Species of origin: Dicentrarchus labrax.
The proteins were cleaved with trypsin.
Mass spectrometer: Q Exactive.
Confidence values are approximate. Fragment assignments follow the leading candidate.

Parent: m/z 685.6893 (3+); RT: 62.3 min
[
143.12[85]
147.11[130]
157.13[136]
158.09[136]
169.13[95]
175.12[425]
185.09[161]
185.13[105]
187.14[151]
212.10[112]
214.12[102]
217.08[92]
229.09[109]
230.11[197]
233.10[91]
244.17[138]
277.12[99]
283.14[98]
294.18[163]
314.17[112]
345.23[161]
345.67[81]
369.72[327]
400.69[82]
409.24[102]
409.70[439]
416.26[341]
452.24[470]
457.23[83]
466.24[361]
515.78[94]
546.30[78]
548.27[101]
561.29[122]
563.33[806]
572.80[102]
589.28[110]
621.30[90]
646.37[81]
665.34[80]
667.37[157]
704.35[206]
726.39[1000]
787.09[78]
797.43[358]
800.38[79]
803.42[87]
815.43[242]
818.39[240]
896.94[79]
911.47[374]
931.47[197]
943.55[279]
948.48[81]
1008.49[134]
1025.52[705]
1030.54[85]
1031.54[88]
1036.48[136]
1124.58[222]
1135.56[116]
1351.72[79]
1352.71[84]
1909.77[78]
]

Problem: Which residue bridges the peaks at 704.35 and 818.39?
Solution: The separation is 114.04, consistent with asparagine (N) at residue mass 114.04.

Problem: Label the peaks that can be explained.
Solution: 175.12: y1+, 345.23: y3+, 416.26: y4+, 563.33: y5+, 726.39: y6+, 797.43: y7+, 911.47: y8+, 1025.52: y9+, 1124.58: y10+, 1351.72: y12+, 230.11: b3+, 704.35: b7+, 818.39: b8+, 409.70: b8++, 931.47: b9+, 466.24: b9++, 1030.54: b10+, 515.78: b10++, 572.80: b11++, 665.34: b13++, 158.09: y1-NH3+, 546.30: y5-NH3+, 1008.49: y9-NH3+, 212.10: b3-H2O+, 800.38: b8-H2O+, 400.69: b8-H2O++, 457.23: b9-H2O++, 621.30: b12-NH3++, 214.12: VN internal, 229.09: NN internal, 1031.54: b10+ isotope, 1352.71: y12+ isotope

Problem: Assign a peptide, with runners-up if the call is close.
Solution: GATLSHHNIVNNAYFAGLR, 99%

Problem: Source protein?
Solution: Medium-chain acyl-CoA ligase ACSF2, mitochondrial (LOC127356503, A0A8P4KM20), residues 289 to 307.

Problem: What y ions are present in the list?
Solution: y1, y3, y4, y5, y6, y7, y8, y9, y10 and y12.

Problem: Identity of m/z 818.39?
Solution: The peak at m/z 818.39 is assigned to b8+, which represents the first 8 residues (GATLSHHN), charge 1+.

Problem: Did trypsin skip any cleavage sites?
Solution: Count: 0.